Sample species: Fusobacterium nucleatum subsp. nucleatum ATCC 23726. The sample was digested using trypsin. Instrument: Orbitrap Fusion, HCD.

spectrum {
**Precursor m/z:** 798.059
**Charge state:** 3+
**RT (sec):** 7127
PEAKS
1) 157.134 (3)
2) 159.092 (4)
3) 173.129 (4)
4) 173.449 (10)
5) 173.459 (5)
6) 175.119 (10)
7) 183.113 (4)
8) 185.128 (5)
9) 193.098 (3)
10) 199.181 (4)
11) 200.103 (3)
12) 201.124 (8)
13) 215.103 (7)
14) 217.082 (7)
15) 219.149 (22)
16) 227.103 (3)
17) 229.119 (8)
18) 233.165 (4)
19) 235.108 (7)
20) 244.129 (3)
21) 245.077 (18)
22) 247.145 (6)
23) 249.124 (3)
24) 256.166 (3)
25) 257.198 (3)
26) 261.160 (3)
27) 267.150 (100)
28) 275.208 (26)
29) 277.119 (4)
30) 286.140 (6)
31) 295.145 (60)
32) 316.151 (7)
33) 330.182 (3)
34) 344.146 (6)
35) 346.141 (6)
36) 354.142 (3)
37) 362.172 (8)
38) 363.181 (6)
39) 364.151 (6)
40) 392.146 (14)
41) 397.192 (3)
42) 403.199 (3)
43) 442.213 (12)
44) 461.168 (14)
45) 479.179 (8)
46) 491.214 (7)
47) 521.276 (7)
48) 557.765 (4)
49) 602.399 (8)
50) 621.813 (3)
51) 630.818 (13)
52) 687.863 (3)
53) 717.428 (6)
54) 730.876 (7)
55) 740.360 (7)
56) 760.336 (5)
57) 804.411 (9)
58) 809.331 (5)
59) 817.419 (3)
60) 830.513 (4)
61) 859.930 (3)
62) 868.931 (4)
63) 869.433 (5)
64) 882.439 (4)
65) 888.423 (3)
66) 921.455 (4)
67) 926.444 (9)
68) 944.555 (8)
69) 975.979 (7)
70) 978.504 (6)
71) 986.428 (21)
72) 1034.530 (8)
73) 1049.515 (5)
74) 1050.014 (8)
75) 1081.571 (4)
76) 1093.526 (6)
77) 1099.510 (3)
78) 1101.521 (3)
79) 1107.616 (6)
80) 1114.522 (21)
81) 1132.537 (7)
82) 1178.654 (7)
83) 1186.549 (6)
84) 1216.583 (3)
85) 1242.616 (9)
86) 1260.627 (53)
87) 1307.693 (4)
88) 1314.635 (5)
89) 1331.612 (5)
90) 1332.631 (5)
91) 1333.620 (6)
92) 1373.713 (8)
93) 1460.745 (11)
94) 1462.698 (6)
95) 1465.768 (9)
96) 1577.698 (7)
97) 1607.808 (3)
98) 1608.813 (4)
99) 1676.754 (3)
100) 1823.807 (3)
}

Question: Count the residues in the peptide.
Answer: It has 19 residues.

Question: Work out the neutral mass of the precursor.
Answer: 2391.155 Da, found by subtracting 1.00728 from the m/z and multiplying the difference by 3.

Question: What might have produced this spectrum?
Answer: FFFVDEFSLPELREDMDKK (0.99)

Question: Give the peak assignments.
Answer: 275.208 y2, 521.276 y4, 921.455 y7, 1034.530 y8, 1260.627 y10, 630.818 y10++, 1373.713 y11, 1460.745 y12, 730.876 y12++, 1607.808 y13, 804.411 y13++, 868.931 y14++, 926.444 y15++, 975.979 y16++, 1049.515 y17++, 295.145 b2, 442.213 b3, 1132.537 b9, 257.198 y2-H2O, 1242.616 y10-H2O, 621.813 y10-H2O++, 859.930 y14-H2O++, 1114.522 b9-H2O, 267.150 a2, 173.129 int SL-CO, 183.113 int SL-H2O, 201.124 int SL, 215.103 int VD, 217.082 int DE-CO, 219.149 int FV-CO, 227.103 int PE, 235.108 int FS, 244.129 int DK, 245.077 int DE, 247.145 int FV, 249.124 int EF-CO, 277.119 int EF, 344.146 int VDE, 346.141 int EFS-H2O, 362.172 int FVD, 364.151 int EFS, 392.146 int DEF, 479.179 int DEFS, 491.214 int FVDE, 740.360 int PELRED, 869.433 y14++ iso1, 1050.014 y17++ iso1, 1608.813 y13 iso1

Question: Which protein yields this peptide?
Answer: Glutamate--tRNA ligase (gltX, Q8RDZ8), residues 389 to 407.

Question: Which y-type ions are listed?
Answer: y2, y4, y7, y8, y10, y11, y12, y13, y14, y15, y16 and y17.